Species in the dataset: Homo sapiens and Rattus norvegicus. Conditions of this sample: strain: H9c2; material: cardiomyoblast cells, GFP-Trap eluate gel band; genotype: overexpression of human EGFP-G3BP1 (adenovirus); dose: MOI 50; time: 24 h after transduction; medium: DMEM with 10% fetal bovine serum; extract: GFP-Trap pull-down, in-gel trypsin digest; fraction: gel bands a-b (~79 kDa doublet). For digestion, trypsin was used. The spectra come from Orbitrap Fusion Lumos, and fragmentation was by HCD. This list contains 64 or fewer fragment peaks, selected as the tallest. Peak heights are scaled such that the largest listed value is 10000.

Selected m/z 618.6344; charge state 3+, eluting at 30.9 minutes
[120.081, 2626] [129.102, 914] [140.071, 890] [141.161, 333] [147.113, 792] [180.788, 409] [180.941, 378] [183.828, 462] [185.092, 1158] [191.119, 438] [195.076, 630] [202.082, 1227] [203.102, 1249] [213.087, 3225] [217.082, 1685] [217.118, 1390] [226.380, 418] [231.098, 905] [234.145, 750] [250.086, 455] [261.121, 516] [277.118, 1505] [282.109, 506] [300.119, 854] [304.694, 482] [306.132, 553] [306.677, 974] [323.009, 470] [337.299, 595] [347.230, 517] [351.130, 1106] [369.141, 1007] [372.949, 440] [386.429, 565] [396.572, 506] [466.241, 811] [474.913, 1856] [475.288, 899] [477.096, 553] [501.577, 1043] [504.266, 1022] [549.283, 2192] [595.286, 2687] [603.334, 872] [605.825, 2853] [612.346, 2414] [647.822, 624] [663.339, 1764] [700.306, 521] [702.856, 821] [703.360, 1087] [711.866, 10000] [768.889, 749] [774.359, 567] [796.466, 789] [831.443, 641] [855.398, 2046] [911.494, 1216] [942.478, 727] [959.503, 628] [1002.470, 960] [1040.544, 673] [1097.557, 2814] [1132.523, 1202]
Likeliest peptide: ETSNPDLGEDAIHQLSK [0.99]
PTMs: none
Error: +0.6 ppm
Bonds covered: 14 of 16
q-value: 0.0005
Protein: WD repeat-containing protein 75 (Wdr75, A6INT4)
Stretches of unproven order: E1-T2, A11-I12
What each peak is: 129.102 y1-H2O; 147.113 y1; 202.082 int. SN; 203.102 a2; 213.087 b2-H2O; 217.118 y2-NH3; 231.098 b2; 234.145 y2; 300.119 b3-H2O; 306.677 y5²⁺; 347.230 y3; 466.241 int. HQLS; 475.288 y4; 549.283 y10²⁺; 605.825 y11²⁺; 612.346 y5; 663.339 y12²⁺; 702.856 y13-H2O²⁺; 703.360 y13-H2O²⁺ isotope; 711.866 y13²⁺; 768.889 y14²⁺; 796.466 y7; 911.494 y8; 1040.544 y9; 1097.557 y10